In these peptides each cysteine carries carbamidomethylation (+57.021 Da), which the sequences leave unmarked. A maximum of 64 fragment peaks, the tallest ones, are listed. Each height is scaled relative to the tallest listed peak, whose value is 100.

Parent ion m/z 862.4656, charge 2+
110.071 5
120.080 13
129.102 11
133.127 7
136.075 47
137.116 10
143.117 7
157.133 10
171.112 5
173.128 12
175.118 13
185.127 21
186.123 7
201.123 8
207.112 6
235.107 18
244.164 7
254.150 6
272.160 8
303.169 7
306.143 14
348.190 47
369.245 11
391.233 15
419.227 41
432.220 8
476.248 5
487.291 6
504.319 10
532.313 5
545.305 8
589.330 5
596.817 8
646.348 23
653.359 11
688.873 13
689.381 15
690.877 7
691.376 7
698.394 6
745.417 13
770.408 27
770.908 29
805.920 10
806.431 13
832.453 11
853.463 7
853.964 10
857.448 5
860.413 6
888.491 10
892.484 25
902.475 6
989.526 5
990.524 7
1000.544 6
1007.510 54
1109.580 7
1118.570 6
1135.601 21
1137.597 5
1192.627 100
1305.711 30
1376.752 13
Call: LAYALGKDFVTLQER
Match probability: 0.99
Next best: nothing close
Modifications: none
Calculated mass: 1722.9305 Da
Precursor mass error: -8.0 ppm
Intensity explained: 81%
Cleavages seen: 13 of 14
From protein: Sorting nexin-20 (SNX20, Q7Z614)
Ions assigned: y10 (1192.627), y8 (1007.510), b3 (348.190), immonium Y (136.075), b4 (419.227), y11 (1305.711), y13^2+i (770.908), y13^2 (770.408), y7 (892.484), y5 (646.348), y9 (1135.601), b2 (185.127), int. AY (235.107), y12^2+i (689.381), a4 (391.233), int. AYA (306.143), y12 (1376.752), y12^2 (688.873), immonium F (120.080), y1 (175.118), y6 (745.417), int. VT-CO (173.128), b8 (832.453), y11^2 (653.359), y14^2 (805.920), parent-H2O^2+i (853.964), a5 (504.319), a2 (157.133), int. VT (201.123), y4 (545.305), y3 (432.220), y10^2 (596.817), int. GK (186.123), parent-H2O^2 (853.463), int. LG-CO (143.117), y9-NH3 (1118.570), int. AY-CO (207.112), int. LG (171.112), b6 (589.330), b5 (532.313)

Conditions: Sample from Homo sapiens. Experimental condition: extract: whole proteome; method: triplex SILAC (light/medium/heavy), basic reversed-phase fractionation, Q Exactive; silac mix: light lenalidomide 1 uM, medium lenalidomide 10 uM, heavy DMSO; fraction: 19. Peptides were produced with trypsin as the protease. How were the ions fragmented? By HCD.